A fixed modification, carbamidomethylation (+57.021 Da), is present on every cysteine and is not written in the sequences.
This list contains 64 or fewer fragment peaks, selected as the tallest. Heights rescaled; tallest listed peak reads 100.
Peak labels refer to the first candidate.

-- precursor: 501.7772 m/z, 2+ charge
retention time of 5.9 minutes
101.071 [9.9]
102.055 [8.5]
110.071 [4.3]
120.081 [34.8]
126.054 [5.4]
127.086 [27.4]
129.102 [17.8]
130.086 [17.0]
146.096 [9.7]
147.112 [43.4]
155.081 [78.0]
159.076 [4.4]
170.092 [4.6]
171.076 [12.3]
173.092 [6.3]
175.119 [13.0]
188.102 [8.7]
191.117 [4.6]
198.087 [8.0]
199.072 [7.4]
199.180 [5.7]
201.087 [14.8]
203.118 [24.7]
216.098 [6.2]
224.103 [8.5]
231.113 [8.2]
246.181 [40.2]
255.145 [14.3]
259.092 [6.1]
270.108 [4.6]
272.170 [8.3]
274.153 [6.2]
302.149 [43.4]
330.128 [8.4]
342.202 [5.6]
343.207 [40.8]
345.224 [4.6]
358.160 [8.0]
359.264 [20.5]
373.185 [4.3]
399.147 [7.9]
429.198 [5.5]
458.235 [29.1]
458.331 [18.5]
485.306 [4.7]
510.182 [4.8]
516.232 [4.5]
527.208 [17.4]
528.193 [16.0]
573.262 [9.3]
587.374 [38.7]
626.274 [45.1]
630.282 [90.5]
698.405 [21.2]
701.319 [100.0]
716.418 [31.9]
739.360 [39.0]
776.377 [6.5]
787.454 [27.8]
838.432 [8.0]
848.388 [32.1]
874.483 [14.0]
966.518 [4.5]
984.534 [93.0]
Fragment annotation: 147.11 is y1 | 246.18 is y2 | 359.26 is y3 | 458.33 is y4 | 587.37 is y5 | 716.42 is y6 | 787.45 is y7 | 874.48 is y8 | 216.10 is b2 | 129.10 is y1-H2O | 130.09 is y1-NH3 | 698.41 is y6-H2O | 198.09 is b2-H2O | 199.07 is b2-NH3 | 270.11 is b3-NH3 | 399.15 is b4-NH3 | 527.21 is b5-H2O | 528.19 is b5-NH3 | 626.27 is b6-H2O | 739.36 is b7-H2O | 838.43 is b8-H2O | 101.07 is a1 | 188.10 is a2 | 330.13 is internal AEE | 342.20 is internal EVI | 358.16 is internal EEV | 429.20 is internal AEEV | 102.06 is immonium E
Putative peptide: QSAEEVIVK
Chance of being right: 99%
Formula: C43H75N11O16 | Theoretical neutral mass: 1001.5393 Da | Precursor error: +0.5 ppm | Matched intensity: 39% | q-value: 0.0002 | Observed mass: 1001.540 Da | Residues whose order the peaks leave open: none

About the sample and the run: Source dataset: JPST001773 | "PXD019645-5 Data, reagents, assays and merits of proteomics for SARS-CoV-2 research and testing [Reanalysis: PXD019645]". The digest was prepared with trypsin. Spectra from Orbitrap Fusion Lumos.